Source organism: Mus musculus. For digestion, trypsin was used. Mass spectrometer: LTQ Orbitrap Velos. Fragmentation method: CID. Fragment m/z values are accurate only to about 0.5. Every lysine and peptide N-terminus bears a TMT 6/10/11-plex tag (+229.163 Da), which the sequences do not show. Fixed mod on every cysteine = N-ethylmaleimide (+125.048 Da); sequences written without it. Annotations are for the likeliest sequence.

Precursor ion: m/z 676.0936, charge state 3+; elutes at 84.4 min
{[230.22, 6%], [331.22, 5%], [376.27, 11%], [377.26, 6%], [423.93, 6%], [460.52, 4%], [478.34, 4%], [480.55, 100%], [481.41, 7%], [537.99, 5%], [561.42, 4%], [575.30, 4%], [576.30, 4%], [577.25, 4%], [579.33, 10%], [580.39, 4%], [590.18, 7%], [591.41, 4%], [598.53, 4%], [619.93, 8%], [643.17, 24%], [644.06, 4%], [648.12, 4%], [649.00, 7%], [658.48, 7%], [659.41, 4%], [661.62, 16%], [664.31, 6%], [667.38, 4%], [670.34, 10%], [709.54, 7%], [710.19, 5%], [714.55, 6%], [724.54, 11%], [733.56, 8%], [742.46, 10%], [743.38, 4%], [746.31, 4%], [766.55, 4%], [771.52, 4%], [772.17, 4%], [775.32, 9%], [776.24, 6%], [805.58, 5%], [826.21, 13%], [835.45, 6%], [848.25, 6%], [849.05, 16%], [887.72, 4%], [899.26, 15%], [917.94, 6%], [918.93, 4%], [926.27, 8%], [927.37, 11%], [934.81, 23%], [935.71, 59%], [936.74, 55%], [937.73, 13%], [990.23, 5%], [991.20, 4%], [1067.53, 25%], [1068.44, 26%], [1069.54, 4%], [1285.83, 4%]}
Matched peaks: 331.22 b1, 376.27 y1, 478.34 b2, 480.55 y4^2, 537.99 y5^2, 561.42 b3-H2O, 579.33 b3, 580.39 b3 13C, 643.17 y7^2, 670.34 p-H2O^3, 724.54 y8^2, 733.56 y2, 742.46 b4, 743.38 b4 13C, 775.32 y9^2, 826.21 b10^2, 1067.53 b7
Likeliest peptide: TFTYPLDLIKK (almost certain, 99%)
Mods: only the fixed ones
Elemental formula: C89[13C]12H163N16[15N]3O23
Error: +5.3 ppm
Matched intensity: 37%
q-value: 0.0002
Source protein: Mitochondrial thiamine pyrophosphate carrier (Slc25a19, Q9DAM5)
Residues: 232-242